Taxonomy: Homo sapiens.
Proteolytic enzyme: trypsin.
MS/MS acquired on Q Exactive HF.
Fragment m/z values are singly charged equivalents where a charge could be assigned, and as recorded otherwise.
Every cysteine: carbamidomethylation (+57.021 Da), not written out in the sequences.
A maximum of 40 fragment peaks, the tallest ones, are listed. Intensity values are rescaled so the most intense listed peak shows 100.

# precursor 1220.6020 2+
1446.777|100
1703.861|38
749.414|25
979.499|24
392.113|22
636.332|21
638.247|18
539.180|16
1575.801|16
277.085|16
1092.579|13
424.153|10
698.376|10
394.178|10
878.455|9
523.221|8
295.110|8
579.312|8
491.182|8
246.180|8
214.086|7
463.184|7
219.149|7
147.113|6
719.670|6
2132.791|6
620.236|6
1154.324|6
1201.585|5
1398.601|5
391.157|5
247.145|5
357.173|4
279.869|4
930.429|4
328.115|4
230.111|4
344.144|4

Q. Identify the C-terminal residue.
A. K, that is, lysine.

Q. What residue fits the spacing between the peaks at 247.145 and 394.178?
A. The peaks are 147.033 apart, matching methionine (M) with oxidation with residue mass 147.035.

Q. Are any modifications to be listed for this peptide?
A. Yes, it carries oxidation on M3.

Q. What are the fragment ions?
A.
y1 147.113
a2 219.149
y2 246.180
b2 247.145
int. M[+15.9949]E 277.085
int. FM[+15.9949] 295.110
int. EDV 344.144
int. VGAE 357.173
int. GGFE 391.157
int. M[+15.9949]ED 392.113
b3 394.178
int. FM[+15.9949]E 424.153
int. M[+15.9949]EDV 491.182
b4 523.221
int. FM[+15.9949]ED 539.180
y5 579.312
b5-H2O 620.236
y6 636.332
b5 638.247
y7 749.414
y8 878.455
y9 979.499
y10 1092.579
y14 1446.777
y15 1575.801
y17 1703.861

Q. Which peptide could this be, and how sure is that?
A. VFM[+15.9949]EDVGAEPGSILTELGGFEVK (prob. 99%)

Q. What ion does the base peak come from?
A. That peak, m/z 1446.777, is y14: the last 14 residues (PGSILTELGGFEVK), charge 1+.

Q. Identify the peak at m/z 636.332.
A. That's y6 at m/z 636.332, in other words the last 6 residues (GGFEVK), charge 1+.

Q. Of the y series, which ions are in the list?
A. y1, y2, y5, y6, y7, y8, y9, y10, y14, y15 and y17.

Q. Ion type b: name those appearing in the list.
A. b2, b3, b4 and b5.